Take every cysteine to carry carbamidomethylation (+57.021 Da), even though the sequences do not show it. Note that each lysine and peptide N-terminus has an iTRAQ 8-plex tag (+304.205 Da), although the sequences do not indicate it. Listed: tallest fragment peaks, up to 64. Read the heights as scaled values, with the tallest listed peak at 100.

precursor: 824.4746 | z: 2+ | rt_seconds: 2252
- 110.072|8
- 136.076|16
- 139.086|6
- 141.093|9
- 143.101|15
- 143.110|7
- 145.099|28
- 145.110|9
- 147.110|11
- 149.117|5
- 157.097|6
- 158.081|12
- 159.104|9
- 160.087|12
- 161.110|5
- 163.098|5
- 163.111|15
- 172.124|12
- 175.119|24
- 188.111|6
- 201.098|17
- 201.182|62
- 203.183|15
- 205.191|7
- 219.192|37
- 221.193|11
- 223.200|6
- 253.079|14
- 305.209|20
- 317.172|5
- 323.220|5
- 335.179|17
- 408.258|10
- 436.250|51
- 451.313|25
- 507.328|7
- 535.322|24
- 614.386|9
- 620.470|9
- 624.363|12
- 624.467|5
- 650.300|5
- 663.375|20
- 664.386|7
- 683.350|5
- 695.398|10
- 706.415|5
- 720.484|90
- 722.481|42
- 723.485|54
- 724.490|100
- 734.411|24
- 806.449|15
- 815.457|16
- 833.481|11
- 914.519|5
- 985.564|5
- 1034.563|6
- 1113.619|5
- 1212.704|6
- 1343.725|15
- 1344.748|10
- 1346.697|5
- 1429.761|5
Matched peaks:
- 451.313: y1 +K
- 614.386: y2 +Y
- 815.457: y4 +SN
- 914.519: y5 +V
- 985.564: y6 +A
- 1113.619: y7 +Q
- 1212.704: y8 +V
- 436.250: b1 +M
- 535.322: b2 +V
- 663.375: b3 +Q
- 734.411: b4 +A
- 833.481: b5 +V
- 1034.563: b7 +SN
- 408.258: a1
- 507.328: a2
- 136.076: Imm-Y
Best hit: MVQAVSNYK
P(correct): 99%
Modified residues: only the fixed ones | Chemical formula: C59[13C]14H122N18[15N]2O20S | Monoisotopic mass: 1646.9275 Da | Mass error: +4.3 ppm | Explained intensity: 23% | Organism: Penaeus vannamei | Order not fixed by the main ion series: S6-N7

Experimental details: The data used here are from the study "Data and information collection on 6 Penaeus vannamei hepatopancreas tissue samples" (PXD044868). The sample material stems from Penaeus vannamei. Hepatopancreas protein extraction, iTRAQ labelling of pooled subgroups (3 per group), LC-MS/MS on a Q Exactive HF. Sample details: material: hepatopancreas; treatment: white spot syndrome virus infection; time: 12 h post infection. The digesting enzyme was trypsin. The instrument used was Q Exactive HF.